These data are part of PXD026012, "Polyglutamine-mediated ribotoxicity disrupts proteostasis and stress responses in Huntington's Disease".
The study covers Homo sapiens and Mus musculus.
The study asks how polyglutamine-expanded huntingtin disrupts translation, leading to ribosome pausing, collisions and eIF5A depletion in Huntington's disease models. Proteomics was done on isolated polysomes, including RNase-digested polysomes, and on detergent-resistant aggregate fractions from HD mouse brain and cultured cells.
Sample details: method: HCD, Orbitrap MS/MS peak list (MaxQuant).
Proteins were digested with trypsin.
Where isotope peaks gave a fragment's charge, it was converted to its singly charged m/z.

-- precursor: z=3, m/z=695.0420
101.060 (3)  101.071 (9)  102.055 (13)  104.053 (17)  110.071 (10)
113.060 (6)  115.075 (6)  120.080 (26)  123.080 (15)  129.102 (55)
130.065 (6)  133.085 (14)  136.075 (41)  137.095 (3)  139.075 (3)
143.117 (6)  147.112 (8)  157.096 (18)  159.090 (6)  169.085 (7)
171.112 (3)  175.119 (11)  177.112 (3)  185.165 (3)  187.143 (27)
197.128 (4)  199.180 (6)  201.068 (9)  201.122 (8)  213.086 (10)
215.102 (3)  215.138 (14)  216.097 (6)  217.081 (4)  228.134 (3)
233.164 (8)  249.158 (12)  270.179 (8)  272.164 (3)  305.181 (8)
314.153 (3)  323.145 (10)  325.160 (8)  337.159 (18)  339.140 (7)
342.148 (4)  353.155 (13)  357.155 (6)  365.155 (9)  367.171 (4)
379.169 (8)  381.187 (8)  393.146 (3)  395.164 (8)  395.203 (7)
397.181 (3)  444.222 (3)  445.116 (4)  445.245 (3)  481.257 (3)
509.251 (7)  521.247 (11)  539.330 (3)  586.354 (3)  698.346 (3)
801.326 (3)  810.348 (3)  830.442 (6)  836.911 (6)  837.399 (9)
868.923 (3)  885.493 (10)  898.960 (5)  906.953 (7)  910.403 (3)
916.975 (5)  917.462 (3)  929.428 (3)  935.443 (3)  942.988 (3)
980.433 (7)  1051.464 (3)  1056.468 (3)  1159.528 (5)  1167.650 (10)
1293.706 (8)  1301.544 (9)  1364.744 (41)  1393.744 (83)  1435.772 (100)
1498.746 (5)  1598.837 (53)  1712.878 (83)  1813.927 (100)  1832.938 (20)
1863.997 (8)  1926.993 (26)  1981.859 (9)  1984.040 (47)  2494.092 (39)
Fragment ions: [(175.119, "y1 +R"), (1293.706, "y11"), (1364.744, "y12 +A"), (1435.772, "y13 +A"), (1598.837, "y14 +Y"), (1712.878, "y15 +N"), (1813.927, "y16 +T"), (1926.993, "y17 +L"), (1984.040, "y18 +G"), (157.096, "b2 +VG"), (270.179, "b3 +L"), (898.960, "y16-NH3²⁺"), (129.102, "a2"), (143.117, "internal GL-CO"), (171.112, "internal GL"), (187.143, "internal LT-CO"), (197.128, "internal LT-H2O"), (215.138, "internal LT"), (216.097, "internal TN"), (136.075, "Y immonium")]
First choice: VGLTNYAAAYC[Carbamidomethyl]TGLLLARR
ID confidence: firm
Mods: carbamidomethylation on C11; Chemical formula: C92H151N27O26S; Mass error: -0.1 ppm; Cleavages seen: 9 of 18; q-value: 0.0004; Observed mass: 2082.104 Da